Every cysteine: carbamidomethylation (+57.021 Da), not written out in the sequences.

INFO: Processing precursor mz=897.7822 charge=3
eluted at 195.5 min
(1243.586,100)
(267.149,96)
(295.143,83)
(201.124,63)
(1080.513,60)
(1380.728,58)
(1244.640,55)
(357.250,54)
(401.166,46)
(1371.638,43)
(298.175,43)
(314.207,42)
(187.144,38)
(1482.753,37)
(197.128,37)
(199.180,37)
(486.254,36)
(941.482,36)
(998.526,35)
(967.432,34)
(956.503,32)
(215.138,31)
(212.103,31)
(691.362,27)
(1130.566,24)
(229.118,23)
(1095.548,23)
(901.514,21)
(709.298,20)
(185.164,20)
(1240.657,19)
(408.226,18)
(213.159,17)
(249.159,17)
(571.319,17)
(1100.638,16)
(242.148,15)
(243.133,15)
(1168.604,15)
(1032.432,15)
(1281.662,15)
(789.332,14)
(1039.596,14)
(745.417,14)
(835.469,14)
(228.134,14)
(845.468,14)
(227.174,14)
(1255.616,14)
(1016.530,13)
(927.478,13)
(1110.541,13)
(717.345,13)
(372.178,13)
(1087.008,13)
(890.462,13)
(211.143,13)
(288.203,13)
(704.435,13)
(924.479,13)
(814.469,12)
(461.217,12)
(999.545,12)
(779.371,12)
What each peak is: {"y2": 288.203, "y8": 901.514, "y9": 1016.530, "y10": 1130.566, "y12": 1380.728, "y16^2+": 890.462, "b2": 295.143, "b3": 408.226, "y9-H2O": 998.526, "a2": 267.149}
ID: FFLIEDM[+15.9949]ANLTHLNDASVLENLR
Conf.: 0.90
Mods: oxidation on M7; Molecular formula: C119H187N31O38S; Calculated mass: 2690.3374 Da

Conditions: Sample: Schistosoma mansoni. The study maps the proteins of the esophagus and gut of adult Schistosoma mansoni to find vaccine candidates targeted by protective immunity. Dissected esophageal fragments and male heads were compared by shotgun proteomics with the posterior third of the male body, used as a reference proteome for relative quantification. Digestion: trypsin.